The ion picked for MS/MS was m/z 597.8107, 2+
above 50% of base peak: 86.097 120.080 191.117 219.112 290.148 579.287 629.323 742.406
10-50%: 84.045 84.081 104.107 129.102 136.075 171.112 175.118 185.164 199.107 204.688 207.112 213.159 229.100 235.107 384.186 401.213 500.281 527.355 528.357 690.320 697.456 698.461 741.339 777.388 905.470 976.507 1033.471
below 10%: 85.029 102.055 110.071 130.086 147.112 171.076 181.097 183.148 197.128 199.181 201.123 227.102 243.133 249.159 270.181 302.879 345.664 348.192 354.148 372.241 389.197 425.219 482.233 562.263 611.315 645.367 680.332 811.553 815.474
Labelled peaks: E-H2O immonium 84.045; L/I immonium 86.097; E immonium 102.055; F immonium 120.080; Y immonium 136.075; y1 175.118; a2 191.117; VP internal 197.128; PE-CO internal 199.107; AY-CO internal 207.112; b2 219.112; PE internal 227.102; AY internal 235.107; LQ(deam) internal 243.133; b3 290.148; AYL internal 348.192; y3-NH3 384.186; y3 401.213; y4 500.281; y5-H2O 611.315; y5 629.323; y6 742.406; y7 905.470; y8 976.507
Interpretation: AFAYLQ(deam)VPER, 99%
Molecular formula: C56H83N13O16 | Cleavages seen: 7 of 9 | Protein: Basement membrane-specific heparan sulfate proteoglycan core protein (Hspg2, Q05793)

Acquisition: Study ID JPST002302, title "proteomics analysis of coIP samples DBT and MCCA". organism=Mus musculus. Digestion was done with trypsin. MS2 spectra: HCD, acquired on Q Exactive.